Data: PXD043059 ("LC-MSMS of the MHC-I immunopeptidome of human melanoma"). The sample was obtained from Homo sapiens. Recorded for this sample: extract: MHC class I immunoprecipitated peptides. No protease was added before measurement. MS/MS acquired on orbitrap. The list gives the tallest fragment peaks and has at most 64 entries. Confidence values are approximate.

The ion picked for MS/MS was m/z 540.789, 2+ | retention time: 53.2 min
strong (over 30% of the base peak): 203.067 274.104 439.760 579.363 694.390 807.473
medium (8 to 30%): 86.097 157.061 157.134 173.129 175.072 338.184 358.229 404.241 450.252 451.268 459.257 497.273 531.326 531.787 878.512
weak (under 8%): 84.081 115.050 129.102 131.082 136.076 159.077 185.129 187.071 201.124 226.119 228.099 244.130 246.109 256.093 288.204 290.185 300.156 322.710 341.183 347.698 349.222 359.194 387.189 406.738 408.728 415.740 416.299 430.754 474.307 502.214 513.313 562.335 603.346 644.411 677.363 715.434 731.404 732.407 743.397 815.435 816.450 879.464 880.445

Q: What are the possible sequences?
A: SDALDKIRY
How sure: 0.99
Lower-ranked matches: nothing close

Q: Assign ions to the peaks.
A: 84.081 -> imm K-NH3; 86.097 -> imm L/I; 136.076 -> imm Y; 157.134 -> int. AL-CO; 159.077 -> int. DA-CO; 175.072 -> a2; 185.129 -> int. AL; 187.071 -> int. DA; 203.067 -> b2; 244.130 -> int. DK; 246.109 -> a3; 256.093 -> b3-H2O; 274.104 -> b3; 290.185 -> y4^2+; 300.156 -> int. DAL; 338.184 -> y2; 347.698 -> y5^2+; 359.194 -> a4; 387.189 -> b4; 404.241 -> y6^2+; 430.754 -> y7-H2O^2+; 439.760 -> y7^2+; 450.252 -> b8^2+; 451.268 -> y3; 497.273 -> y8^2+; 502.214 -> b5; 513.313 -> int. DKIR; 531.787 -> prec-H2O^2+; 562.335 -> y4-NH3; 579.363 -> y4; 677.363 -> y5-NH3; 694.390 -> y5; 743.397 -> b7; 807.473 -> y6; 878.512 -> y7

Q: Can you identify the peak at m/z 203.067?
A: The ion at m/z 203.067 is b2, corresponding to the first 2 residues (SD), charge 1+.

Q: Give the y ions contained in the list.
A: y2, y3, y4, y5, y6, y7 and y8.

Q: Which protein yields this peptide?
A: Heat shock protein HSP 90-alpha (HSP90AA1, P07900), residues 53 to 61; it is shared, with other genes numbering 4.